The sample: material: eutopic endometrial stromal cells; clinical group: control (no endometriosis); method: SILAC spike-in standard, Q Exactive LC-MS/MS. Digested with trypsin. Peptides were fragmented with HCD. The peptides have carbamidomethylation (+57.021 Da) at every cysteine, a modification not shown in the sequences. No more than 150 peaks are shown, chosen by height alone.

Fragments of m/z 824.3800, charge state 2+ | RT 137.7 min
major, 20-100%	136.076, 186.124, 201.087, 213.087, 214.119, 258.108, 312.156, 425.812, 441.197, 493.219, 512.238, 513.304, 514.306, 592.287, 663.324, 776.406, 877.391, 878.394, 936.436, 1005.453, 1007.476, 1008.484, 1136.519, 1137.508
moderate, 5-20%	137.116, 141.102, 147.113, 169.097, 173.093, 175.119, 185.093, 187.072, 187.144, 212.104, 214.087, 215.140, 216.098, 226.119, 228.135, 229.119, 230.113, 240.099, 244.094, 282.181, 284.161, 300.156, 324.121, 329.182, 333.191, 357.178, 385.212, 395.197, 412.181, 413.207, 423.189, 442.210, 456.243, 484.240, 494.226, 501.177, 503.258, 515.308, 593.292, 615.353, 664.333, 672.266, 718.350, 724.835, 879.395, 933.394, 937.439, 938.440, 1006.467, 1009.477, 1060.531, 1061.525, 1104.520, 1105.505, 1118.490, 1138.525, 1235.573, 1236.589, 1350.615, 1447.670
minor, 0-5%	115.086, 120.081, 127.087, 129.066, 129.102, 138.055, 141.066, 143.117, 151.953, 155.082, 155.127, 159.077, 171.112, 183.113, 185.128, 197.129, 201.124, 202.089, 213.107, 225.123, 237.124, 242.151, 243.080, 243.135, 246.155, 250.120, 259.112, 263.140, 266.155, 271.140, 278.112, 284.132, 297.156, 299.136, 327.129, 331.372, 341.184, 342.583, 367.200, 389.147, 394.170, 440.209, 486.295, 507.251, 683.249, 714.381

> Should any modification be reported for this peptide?
No, nothing to report.

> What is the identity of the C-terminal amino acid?
Arginine, written R.

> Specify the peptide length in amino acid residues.
It has 15 residues.

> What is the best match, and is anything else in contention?
AEPDVEACIAVCSAR
ID confidence: 99%

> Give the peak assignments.
a2	173.093
y1	175.119
b2	201.087
b2 13C	202.089
y2	246.155
internal VEA	300.156
internal PDV	312.156
y3	333.191
internal EPDV	441.197
a5	484.240
y4	493.219
y4 13C	494.226
b5	512.238
y5	592.287
y5 13C	593.292
y6	663.324
y6 13C	664.333
internal PDVEAC	672.266
y7	776.406
y8	936.436
y8 13C	937.439
y8 13C2	938.440
y9	1007.476
y9 13C	1008.484
y10	1136.519
y11	1235.573
y12	1350.615
y13	1447.670

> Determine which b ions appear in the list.
b2 and b5.

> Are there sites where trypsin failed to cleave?
It has none.

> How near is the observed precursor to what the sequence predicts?
The theoretical value, m/z 824.3769, yields a relative error of +3.8 ppm.

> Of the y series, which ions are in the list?
y1, y2, y3, y4, y5, y6, y7, y8, y9, y10, y11, y12 and y13.